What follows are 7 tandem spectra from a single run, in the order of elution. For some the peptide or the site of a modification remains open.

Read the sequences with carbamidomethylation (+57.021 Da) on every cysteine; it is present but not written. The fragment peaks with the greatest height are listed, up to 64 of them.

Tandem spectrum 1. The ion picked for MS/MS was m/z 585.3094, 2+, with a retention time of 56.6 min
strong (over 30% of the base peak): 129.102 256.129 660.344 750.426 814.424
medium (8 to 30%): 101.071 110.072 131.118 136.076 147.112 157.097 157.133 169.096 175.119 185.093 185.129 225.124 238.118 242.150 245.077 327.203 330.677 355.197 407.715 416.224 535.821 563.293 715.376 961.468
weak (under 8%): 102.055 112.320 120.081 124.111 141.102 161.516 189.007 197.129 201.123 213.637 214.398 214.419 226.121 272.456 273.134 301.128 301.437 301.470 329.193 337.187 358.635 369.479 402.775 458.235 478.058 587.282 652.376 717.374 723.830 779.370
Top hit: SPAVPGGAM[Oxidation]PIR picked at isotope +1, fair / SPAVPGGAMP[Oxidation]IR picked at isotope +1, speculative
Matched peaks under the best match:
157.097: a2
175.119: y1
185.093: b2
238.118: b3-18
256.129: b3
327.203: a4
330.677: y6(2+)
337.187: b4-18
355.197: b4
407.715: y8(2+)
660.344: y6
717.374: y7
750.426: y8-64
814.424: y8

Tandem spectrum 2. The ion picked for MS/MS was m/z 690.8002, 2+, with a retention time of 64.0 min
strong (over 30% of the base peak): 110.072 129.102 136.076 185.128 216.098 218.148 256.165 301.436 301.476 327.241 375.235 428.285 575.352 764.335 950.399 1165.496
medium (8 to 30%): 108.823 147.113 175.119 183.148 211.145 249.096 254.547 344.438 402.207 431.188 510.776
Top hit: SQNTWGCGN[Deamidated]SLR, good
Monoisotopic mass: 1379.5888 Da | Explained intensity: 35% | Bond coverage: 5 of 11
Matched peaks:
175.119: y1
216.098: b2
375.235: y3
431.188: b4
764.335: y7
950.399: y8
1165.496: y10

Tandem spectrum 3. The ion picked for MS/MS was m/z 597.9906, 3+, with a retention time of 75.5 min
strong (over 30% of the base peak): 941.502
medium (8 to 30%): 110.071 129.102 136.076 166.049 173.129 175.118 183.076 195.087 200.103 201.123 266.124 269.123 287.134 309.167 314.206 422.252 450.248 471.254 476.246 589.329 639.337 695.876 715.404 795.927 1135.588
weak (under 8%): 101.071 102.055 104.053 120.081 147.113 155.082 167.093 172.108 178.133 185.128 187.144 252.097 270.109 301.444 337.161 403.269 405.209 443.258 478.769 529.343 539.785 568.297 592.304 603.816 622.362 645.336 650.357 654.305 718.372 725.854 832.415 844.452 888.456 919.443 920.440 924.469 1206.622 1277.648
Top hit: AQSLLAAGHPEGEQIIR picked at isotope +2, firm
Monoisotopic mass: 1788.9482 Da | Explained intensity: 69% | Bond coverage: 12 of 16
Matched peaks:
101.071: Imm-Q
102.055: Imm-E
110.071: Imm-H
167.093: int GH-28
172.108: a2
173.129: int SL-28
175.118: y1
183.076: b2-17
185.128: int LA
195.087: int GH
200.103: b2
201.123: int SL
266.124: int AGH
269.123: b3-18
270.109: b3-17
287.134: b3
314.206: int SLL
337.161: int AAGH
471.254: y8(2+)
529.343: y4
539.785: y9(2+)
568.297: y10(2+)
603.816: y11(2+)
639.337: y12(2+)
654.305: int PEGEQI
695.876: y13(2+)
715.404: y6
795.927: y15(2+)
844.452: y7
924.469: y8-17
941.502: y8
1135.588: y10
1206.622: y11
1277.648: y12

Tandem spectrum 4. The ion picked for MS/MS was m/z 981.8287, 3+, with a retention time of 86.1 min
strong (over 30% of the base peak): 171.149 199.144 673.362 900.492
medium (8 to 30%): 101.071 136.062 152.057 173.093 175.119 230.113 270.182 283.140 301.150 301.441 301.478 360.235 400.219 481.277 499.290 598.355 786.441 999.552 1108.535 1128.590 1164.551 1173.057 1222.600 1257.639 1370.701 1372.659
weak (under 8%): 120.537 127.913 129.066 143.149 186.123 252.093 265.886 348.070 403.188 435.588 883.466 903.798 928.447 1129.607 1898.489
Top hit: VVATQVESSSVNDQQLEEVNLPSEGKR picked at isotope +1, firm
Monoisotopic mass: 2941.4629 Da | Explained intensity: 80% | Bond coverage: 15 of 26
Matched peaks:
101.071: Imm-Q
171.149: a2
173.093: int AT
175.119: y1
186.123: int GK
199.144: b2
230.113: int TQ
270.182: b3
283.140: int ATQ-18
301.150: int ATQ
360.235: y3
400.219: int VATQ
481.277: b5-18
499.290: b5
598.355: b6
673.362: y6
786.441: y7
883.466: b9-18
900.492: y8
928.447: y16(2+)
999.552: y9
1108.535: y20(2+)
1128.590: y10
1164.551: y21-17(2+)
1173.057: y21(2+)
1222.600: y22(2+)
1257.639: y11
1370.701: y12
1372.659: y25(2+)

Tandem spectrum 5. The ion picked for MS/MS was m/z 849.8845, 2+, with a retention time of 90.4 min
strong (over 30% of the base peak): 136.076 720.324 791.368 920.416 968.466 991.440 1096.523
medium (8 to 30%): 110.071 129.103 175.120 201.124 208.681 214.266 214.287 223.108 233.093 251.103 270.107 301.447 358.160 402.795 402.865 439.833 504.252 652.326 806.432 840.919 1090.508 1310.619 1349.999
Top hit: YSLEDVAEASEQSNR picked at isotope +1, firm
Monoisotopic mass: 1696.7540 Da | Explained intensity: 51% | Bond coverage: 8 of 14
Matched peaks:
136.076: Imm-Y
175.120: y1
201.124: int SL
223.108: a2
233.093: b2-18
251.103: b2
358.160: int LED
504.252: y4
720.324: y6
791.368: y7
920.416: y8
991.440: y9
1090.508: y10

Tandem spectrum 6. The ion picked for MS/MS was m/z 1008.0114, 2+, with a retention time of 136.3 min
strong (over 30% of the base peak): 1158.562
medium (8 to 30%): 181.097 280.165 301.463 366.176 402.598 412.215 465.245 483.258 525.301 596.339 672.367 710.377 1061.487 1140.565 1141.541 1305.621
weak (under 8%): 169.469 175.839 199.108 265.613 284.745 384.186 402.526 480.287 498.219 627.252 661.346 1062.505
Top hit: [Carbamyl]-AAPTVNLFPPSSEELGTNK, tentative
Matched peaks:
181.097: int PT-18
199.108: int PT
366.176: b4-18
384.186: b4
412.215: int PTVN
465.245: b5-18
483.258: b5
498.219: int PPSSE
525.301: int PTVNL
661.346: y6
672.367: int PTVNLF
710.377: b7
1141.541: y11-17
1158.562: y11
1305.621: y12

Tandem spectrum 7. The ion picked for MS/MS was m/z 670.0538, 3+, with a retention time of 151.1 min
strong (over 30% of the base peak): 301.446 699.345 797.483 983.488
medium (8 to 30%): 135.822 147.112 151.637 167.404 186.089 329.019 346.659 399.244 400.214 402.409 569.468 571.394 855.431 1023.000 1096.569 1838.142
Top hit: RGGVEEAVGQLLPELAVLR picked at isotope +2, good
Monoisotopic mass: 2005.1320 Da | Explained intensity: 56% | Bond coverage: 6 of 18
Matched peaks:
186.089: int GQ
399.244: y7(2+)
571.394: y5
699.345: b7
797.483: y7
855.431: b9
983.488: b10
1096.569: b11

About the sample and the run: Organism: Sus scrofa domesticus. Protease for the digest: trypsin. Run on Q Exactive HF, fragmented with HCD.